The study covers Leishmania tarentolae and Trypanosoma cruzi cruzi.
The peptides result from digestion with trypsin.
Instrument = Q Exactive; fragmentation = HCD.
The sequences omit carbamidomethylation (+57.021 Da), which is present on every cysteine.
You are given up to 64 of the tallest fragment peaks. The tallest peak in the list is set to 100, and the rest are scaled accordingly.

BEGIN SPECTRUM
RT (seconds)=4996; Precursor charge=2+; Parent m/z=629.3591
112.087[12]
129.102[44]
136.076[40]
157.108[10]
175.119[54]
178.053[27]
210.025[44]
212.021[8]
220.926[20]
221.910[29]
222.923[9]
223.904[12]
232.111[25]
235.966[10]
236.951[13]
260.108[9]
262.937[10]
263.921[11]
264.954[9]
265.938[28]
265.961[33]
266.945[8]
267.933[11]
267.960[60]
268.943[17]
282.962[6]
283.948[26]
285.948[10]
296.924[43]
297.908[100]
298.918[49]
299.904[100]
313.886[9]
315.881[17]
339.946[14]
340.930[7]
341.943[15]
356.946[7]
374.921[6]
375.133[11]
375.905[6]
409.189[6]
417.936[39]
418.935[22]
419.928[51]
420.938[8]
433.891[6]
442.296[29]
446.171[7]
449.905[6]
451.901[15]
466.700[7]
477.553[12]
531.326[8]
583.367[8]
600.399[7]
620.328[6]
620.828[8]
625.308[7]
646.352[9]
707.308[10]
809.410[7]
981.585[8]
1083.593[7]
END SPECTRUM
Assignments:
- 175.119: y1 +R
- 600.399: y5
- 442.296: y8 2+ +ALV
- 260.108: b2 +CV
- 375.133: b3 +D
- 446.171: b4 +A
- 1083.593: b10
- 157.108: y1-H2O
- 583.367: y5-NH3
- 981.585: y9-NH3
- 232.111: a2
- 112.087: Imm-R-NH3
Interpretation: CVDALVAVVRR - 0.90
Modifications: only the fixed ones | Intensity explained: 15% | Bonds covered: 5 of 10 | Protein match: Uncharacterized protein (LtaPh_2710600, A0A640KKI3) | Neutral mass: 1256.704 Da | Residues whose order the peaks leave open: C1-V2, L5-V6, A7-R10